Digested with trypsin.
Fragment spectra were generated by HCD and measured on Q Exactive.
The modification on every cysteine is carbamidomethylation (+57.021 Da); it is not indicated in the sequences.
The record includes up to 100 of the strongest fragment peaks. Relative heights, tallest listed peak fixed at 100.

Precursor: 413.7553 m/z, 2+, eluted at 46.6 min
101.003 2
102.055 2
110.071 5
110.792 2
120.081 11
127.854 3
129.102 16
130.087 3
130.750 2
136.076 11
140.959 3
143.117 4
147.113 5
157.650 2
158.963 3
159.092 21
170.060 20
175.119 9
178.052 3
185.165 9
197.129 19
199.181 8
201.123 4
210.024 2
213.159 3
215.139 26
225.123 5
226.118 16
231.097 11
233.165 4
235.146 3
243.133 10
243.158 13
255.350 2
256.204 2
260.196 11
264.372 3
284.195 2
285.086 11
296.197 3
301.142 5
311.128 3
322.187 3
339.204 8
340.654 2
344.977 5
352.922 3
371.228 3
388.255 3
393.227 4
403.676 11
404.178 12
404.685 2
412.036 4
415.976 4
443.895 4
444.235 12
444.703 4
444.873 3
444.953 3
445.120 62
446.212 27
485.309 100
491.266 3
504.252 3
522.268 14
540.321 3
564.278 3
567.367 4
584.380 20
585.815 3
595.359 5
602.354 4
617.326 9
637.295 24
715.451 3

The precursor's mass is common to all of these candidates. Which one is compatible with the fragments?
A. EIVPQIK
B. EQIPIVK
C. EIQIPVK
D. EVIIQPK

Result: A, EIVPQIK.

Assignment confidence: 98%
Annotation:
- a1, 102.06
- y1-18, 129.10
- y1-17, 130.09
- y1, 147.11
- a2, 215.14
- b2-18, 225.12
- b2, 243.13
- y4^2, 243.16
- y2, 260.20
- internal-PQI, 339.20
- y3-17, 371.23
- y3, 388.26
- y4, 485.31
- y5, 584.38